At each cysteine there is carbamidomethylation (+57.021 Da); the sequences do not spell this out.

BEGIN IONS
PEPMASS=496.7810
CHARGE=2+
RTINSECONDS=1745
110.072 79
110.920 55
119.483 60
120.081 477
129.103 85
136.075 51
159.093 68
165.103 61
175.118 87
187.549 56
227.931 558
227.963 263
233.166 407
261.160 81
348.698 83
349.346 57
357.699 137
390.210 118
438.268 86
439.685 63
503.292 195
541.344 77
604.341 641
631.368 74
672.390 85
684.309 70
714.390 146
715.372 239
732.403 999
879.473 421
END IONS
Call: IFQTLNRT
Confidence in the match: very high, 99%
Alternative assignments: none in contention
Modified residues: none | Calculated monoisotopic mass: 991.5451 Da | Precursor mass error: +2.4 ppm | Matched intensity: 66% | Bonds covered: 5 of 7 | Residues whose order the peaks leave open: N6-T8
Ion assignments: 120.08: imm(F); 233.17: a2; 261.16: b2; 357.70: y6-H2O++; 390.21: y3; 503.29: y4; 604.34: y5; 714.39: y6-H2O; 715.37: y6-NH3; 732.40: y6; 879.47: y7

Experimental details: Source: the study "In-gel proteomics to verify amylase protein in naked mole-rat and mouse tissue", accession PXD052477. The study's record names Mus musculus and Heterocephalus glaber. Conditions of this sample: extract: in-gel tryptic digest. The proteins underwent trypsin digestion. Instrument: Orbitrap Exploris 480, HCD.